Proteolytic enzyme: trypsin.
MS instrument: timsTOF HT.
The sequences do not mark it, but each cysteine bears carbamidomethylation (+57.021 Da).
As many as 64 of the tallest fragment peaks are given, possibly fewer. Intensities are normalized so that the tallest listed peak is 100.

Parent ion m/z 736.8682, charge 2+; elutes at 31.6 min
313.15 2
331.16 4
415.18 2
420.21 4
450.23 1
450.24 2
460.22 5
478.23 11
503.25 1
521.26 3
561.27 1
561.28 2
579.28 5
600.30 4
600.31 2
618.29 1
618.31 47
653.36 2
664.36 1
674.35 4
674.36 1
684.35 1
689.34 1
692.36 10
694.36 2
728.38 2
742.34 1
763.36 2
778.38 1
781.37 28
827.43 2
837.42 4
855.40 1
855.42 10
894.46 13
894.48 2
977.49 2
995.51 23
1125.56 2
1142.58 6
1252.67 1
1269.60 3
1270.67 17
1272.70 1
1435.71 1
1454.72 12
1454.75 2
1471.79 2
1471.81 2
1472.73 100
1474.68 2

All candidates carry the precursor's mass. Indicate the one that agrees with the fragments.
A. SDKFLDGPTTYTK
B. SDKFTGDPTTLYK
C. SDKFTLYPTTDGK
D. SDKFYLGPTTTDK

The peptide is SDKFTLYPTTDGK (C).

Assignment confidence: 0.99
Interpreted peaks: 1472.73 prec+ | 618.31 y6+ | 781.37 y7+ | 995.51 y9+ | 1270.67 y11+ | 894.46 y8+ | 478.23 b4+ | 855.42 b7+ | 692.36 b6+ | 1142.58 y10+ | 460.22 b4-H2O+ | 579.28 b5+ | 600.30 y6-H2O+ | 674.35 b6-H2O+ | 331.16 b3+ | 837.42 b7-H2O+ | 420.21 y4+ | 521.26 y5+ | 1269.60 b11+ | 827.43 a7+ | 450.24 a4+ | 313.15 b3-H2O+ | 763.36 y7-H2O+ | 1125.56 y10-NH3+ | 415.18 int PTTD | 977.49 y9-H2O+ | 664.36 a6+ | 561.27 b5-H2O+ | 1252.67 y11-H2O+ | 503.25 y5-H2O+ | 684.35 y12-H2O++